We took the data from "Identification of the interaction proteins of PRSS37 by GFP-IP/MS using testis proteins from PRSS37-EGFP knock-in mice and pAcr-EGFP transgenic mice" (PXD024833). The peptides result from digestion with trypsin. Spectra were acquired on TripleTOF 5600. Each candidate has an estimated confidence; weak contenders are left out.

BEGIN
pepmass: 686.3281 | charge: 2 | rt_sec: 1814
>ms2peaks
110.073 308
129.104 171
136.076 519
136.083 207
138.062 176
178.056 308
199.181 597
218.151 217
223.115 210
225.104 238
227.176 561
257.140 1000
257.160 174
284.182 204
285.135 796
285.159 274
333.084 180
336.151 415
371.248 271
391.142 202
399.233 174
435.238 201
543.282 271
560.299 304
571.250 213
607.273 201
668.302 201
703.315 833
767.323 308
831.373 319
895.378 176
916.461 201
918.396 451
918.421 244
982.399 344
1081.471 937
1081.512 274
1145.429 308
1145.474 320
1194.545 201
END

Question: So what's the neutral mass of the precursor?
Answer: 1370.642 Da [(m/z − 1.00728) × 2].

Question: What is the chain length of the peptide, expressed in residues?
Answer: 11 residues.

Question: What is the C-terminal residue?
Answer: Arginine, i.e. R.

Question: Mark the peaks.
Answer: y3 +LM[Oxidation]R 435.238 | y6 +C[Carbamidomethyl]GD 767.323 | y7 +Q 895.378 | y8 +S 982.399 | y9 +Y 1145.474 | b2 +IL 227.176 | y9-CH4SO 1081.471 | a2 199.181 | immonium Y 136.076

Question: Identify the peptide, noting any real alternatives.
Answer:
- ILYSQC[Carbamidomethyl]GDLM[Oxidation]R 0.99

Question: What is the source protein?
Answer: Myosin light chain 6B (Myl6b, Q8CI43), residues 83 to 93.

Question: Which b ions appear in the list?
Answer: b2.

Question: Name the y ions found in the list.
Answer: y3, y6, y7, y8 and y9.

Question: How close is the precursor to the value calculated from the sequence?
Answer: m/z (calc) = 686.3234; error = +6.8 ppm.